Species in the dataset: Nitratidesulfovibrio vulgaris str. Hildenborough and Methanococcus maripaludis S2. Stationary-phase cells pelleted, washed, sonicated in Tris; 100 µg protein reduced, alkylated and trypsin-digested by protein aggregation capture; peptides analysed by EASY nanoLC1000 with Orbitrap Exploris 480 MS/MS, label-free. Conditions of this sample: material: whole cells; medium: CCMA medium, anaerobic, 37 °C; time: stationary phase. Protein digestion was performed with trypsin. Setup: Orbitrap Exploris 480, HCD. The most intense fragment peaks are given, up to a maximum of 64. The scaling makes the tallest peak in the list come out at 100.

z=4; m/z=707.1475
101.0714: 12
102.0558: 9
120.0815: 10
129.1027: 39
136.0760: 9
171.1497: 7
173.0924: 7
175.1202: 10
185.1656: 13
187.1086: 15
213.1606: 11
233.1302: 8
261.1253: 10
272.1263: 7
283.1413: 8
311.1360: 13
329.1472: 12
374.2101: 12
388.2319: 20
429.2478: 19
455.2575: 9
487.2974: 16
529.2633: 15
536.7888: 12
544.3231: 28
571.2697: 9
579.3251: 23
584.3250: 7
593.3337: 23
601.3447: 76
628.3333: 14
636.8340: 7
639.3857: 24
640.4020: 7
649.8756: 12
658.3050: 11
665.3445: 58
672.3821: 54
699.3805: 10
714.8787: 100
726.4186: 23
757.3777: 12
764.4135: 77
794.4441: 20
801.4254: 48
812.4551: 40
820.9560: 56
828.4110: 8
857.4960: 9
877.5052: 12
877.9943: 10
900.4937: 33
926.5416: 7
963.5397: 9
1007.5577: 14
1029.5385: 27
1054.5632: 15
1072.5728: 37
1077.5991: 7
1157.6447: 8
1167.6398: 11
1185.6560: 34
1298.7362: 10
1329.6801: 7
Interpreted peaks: {"101.07": "immonium Q", "102.06": "a1", "136.08": "immonium Y", "173.09": "a2", "175.12": "y1", "185.17": "internal LV-CO", "213.16": "internal LV", "233.13": "internal PY-CO", "261.13": "internal PY", "272.13": "internal VGD", "311.14": "b3-H2O", "329.15": "b3", "374.21": "internal IPY", "388.23": "y3", "455.26": "b8++", "487.30": "y4", "536.79": "b9++", "544.32": "y5", "571.27": "b5", "579.33": "y11++", "593.33": "b10++", "601.34": "y6", "636.83": "y12++", "649.88": "b11++", "665.34": "y13++", "672.38": "y7", "714.88": "y14++", "764.41": "y15++", "794.44": "b7-H2O", "801.43": "y8", "812.46": "b7", "820.96": "y16++", "877.51": "y17++", "900.49": "y9", "963.54": "b17++", "1007.56": "y19++", "1029.54": "y10", "1054.56": "b9-H2O", "1072.57": "b9", "1077.60": "b19++", "1167.64": "b10-H2O", "1185.66": "b10", "1298.74": "b11", "1329.68": "y13"}
What it could be: {"EAQLEKIPYILVVGDKEVEAGGVNVR": "very high"}
Mods: none
Error: +9.7 ppm
Explained intensity: 80%
Backbone bonds with an ion: 20 of 25
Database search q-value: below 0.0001
Taxon: Nitratidesulfovibrio vulgaris
Measured neutral mass: 2824.561 Da